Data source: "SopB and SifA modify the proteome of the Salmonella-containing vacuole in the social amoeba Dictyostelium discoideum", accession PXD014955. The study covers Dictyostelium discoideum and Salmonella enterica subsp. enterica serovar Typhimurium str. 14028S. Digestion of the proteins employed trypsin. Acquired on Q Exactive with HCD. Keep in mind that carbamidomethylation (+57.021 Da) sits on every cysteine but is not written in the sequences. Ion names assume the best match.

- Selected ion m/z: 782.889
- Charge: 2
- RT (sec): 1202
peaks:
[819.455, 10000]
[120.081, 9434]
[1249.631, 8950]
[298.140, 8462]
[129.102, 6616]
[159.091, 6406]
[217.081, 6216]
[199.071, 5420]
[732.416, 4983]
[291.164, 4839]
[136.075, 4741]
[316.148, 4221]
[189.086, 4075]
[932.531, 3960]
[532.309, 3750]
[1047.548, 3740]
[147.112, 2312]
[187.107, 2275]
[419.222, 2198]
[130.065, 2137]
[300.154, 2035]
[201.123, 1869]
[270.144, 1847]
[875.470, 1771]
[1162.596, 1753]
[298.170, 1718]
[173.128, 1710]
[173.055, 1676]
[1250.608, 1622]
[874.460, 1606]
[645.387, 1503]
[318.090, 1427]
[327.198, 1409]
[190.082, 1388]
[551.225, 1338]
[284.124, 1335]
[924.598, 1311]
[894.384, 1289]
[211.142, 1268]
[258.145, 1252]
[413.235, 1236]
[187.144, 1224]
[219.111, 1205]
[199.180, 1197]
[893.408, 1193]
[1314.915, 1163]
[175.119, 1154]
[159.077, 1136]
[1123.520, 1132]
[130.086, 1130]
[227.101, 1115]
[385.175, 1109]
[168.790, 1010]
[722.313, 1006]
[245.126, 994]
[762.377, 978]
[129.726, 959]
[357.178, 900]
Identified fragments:
147.112 y_1 +K
291.164 y_3 +GS
419.222 y_4 +Q
532.309 y_5 +L
645.387 y_6 +L
732.416 y_7 +S
819.455 y_8 +S
932.531 y_9 +L
1047.548 y_10 +D
1162.596 y_11 +D
1249.631 y_12 +S
217.081 b_2 +DT
316.148 b_3 +V
129.102 y_1-H2O
130.086 y_1-NH3
199.071 b_2-H2O
298.140 b_3-H2O
385.175 b_4-H2O
189.086 a_2
173.128 internal TV-CO
187.107 internal VS
201.123 internal TV
318.090 internal SDD
Plausible peptides:
* DTVSDDLSSLLQGSK (prob. 0.99)
Mods: none | Calculated mass: 1563.7628 Da | Matched intensity: 59% | Cleavages seen: 12 of 14 | From protein: Myosin-I heavy chain (myoI, Q9U1M8) | Position in protein: 514-528 | Order not shown by the fragments: D1-T2, G13-S14